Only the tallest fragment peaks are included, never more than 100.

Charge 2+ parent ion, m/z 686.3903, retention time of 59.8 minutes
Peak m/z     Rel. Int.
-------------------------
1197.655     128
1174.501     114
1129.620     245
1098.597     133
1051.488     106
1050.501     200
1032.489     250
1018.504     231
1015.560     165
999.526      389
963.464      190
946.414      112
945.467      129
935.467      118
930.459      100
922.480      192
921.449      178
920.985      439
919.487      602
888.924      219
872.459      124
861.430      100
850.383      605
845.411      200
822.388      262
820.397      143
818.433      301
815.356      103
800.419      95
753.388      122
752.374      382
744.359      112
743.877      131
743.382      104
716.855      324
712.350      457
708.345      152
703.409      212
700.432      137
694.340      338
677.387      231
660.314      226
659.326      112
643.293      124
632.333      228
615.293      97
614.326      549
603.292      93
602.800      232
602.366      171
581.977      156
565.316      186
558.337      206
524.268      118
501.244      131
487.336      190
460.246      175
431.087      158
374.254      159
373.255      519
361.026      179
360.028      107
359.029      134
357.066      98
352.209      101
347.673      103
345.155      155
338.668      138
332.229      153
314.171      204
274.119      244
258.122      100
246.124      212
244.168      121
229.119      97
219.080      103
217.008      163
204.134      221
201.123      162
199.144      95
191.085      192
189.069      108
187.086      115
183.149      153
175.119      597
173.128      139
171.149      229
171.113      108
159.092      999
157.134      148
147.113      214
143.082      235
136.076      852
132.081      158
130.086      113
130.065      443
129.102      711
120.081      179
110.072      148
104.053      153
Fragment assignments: 175.119: y1, 373.255: y3, 700.432: y6, 1015.560: y8, 201.123: b2, 999.526: b8, 1098.597: b9, 1197.655: b10, 173.128: a2, 677.387: prec-H2O++, 159.092: imm. W
Rank 1: LSRWEVIDVVR
Probability: 99%
Molecular formula: C62H102N18O17
Precursor error: -0.7 ppm
Intensity explained: 17%
Bonds covered: 6 of 10
Residues whose order the peaks leave open: L1-S2, W4-E5, V6-D8
Further peaks fit a co-eluting peptide: SMPPSLETSPITDTDLAKR, charge 3, m/z 687.02; its peaks: 219.080: b2, 374.254: y3, 487.336: y4, 602.366: y5, 703.409: y6, 818.433: y7, 919.487: y8, 1129.620: y10

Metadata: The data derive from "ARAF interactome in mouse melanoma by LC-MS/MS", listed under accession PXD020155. Sample species: Mus musculus. Peptides were produced with trypsin as the protease. Instrument: Q Exactive HF-X (fragmentation by HCD).